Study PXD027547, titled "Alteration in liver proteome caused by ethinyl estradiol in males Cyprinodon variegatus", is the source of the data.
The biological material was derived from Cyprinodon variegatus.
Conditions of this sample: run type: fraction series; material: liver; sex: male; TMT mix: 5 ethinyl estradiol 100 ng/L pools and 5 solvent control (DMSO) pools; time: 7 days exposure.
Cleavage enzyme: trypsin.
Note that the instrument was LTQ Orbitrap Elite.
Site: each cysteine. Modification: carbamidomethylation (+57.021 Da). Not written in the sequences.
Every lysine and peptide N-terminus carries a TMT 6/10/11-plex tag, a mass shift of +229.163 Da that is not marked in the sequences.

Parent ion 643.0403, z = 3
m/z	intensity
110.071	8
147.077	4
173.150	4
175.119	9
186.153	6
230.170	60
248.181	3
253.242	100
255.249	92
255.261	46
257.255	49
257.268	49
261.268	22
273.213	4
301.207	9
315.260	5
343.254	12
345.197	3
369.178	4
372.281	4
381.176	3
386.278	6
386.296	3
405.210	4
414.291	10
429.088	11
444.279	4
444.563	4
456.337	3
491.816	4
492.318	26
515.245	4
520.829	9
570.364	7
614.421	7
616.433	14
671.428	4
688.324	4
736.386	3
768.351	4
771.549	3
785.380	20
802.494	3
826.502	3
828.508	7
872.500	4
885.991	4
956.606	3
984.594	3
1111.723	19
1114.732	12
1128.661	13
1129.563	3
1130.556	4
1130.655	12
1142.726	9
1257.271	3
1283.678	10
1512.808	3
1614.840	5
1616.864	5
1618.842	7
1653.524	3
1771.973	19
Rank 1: LLSQNKPGPETER
Certainty: 90%
Mods: only the fixed ones | Molecular formula: C78[13C]8H145N21[15N]2O26 | Calculated mass: 1926.0940 Da | Precursor error: +2.6 ppm | Explained intensity: 19% | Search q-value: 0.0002 | Protein's organism: Cyprinodon variegatus | Stretches of unproven order: S3-Q4, N5-K6, G8-E10, T11-E12
Marked peaks:
110.071	8	n/a
147.077	4	n/a
173.150	4	n/a
175.119	9	y1
186.153	6	n/a
230.170	60	whole tag
248.181	3	n/a
253.242	100	n/a
255.249	92	n/a
255.261	46	n/a
257.255	49	n/a
257.268	49	n/a
261.268	22	n/a
273.213	4	n/a
301.207	9	n/a
315.260	5	a1
343.254	12	b1
345.197	3	n/a
369.178	4	n/a
372.281	4	n/a
381.176	3	n/a
386.278	6	n/a
386.296	3	n/a
405.210	4	y3
414.291	10	n/a
429.088	11	n/a
444.279	4	n/a
444.563	4	n/a
456.337	3	b2
491.816	4	n/a
492.318	26	n/a
515.245	4	n/a
520.829	9	n/a
570.364	7	n/a
614.421	7	n/a
616.433	14	n/a
671.428	4	b4
688.324	4	y6
736.386	3	y11 2+
768.351	4	y7-NH3
771.549	3	n/a
785.380	20	y7
802.494	3	n/a
826.502	3	n/a
828.508	7	n/a
872.500	4	n/a
885.991	4	n/a
956.606	3	n/a
984.594	3	n/a
1111.723	19	n/a
1114.732	12	a6
1128.661	13	n/a
1129.563	3	n/a
1130.556	4	n/a
1130.655	12	n/a
1142.726	9	b6
1257.271	3	n/a
1283.678	10	n/a
1512.808	3	n/a
1614.840	5	n/a
1616.864	5	n/a
1618.842	7	n/a
1653.524	3	n/a
1771.973	19	n/a